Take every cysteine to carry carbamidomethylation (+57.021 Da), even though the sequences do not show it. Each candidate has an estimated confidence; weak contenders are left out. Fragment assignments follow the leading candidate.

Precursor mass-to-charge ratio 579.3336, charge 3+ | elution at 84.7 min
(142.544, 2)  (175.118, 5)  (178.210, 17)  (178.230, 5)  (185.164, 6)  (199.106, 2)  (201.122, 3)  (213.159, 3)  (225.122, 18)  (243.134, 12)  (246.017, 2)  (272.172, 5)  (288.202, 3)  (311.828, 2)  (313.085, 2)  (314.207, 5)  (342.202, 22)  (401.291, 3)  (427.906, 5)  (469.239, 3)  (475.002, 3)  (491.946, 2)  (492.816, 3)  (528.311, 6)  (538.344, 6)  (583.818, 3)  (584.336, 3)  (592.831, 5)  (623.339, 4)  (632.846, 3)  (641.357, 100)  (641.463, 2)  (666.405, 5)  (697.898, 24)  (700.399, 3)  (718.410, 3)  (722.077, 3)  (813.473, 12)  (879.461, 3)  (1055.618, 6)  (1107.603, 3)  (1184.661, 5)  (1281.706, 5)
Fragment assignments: 175.12 [y1], 288.20 [y2], 401.29 [y3], 538.34 [y4], 666.41 [y5], 813.47 [y6], 1055.62 [y7], 528.31 [y7²⁺], 1184.66 [y8], 592.83 [y8²⁺], 1281.71 [y9], 641.36 [y9²⁺], 697.90 [y10²⁺], 243.13 [b2], 342.20 [b3], 583.82 [y8-H2O²⁺], 632.85 [y9-NH3²⁺], 225.12 [b2-H2O], 314.21 [a3], 185.16 [LV-CO internal], 213.16 [LV internal], 469.24 [PEK[GG] internal]
Top candidate: [Acetyl]-SLVIPEK[GG]FQHILR
Certainty: very high
Formula: C80H130N22O21
Precursor mass error: +0.5 ppm
Matched intensity: 77%
Bonds covered: 11 of 12
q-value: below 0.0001
Protein match: Small ribosomal subunit protein uS13 (RPS18, P62269)
Protein positions: 2-14
Species: Homo sapiens
Residues the ladder does not order: S1-L2

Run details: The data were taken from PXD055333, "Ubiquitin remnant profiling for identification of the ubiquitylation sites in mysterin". organism=Homo sapiens. Experimental condition: strain: HEK293T; material: cells; genotype: mysterin RZ finger mutant (H4509A) overexpression; extract: K-ε-GG ubiquitin remnant peptide enrichment. Protein digestion was performed with trypsin. Instrument: Orbitrap Fusion Lumos; fragmentation: HCD.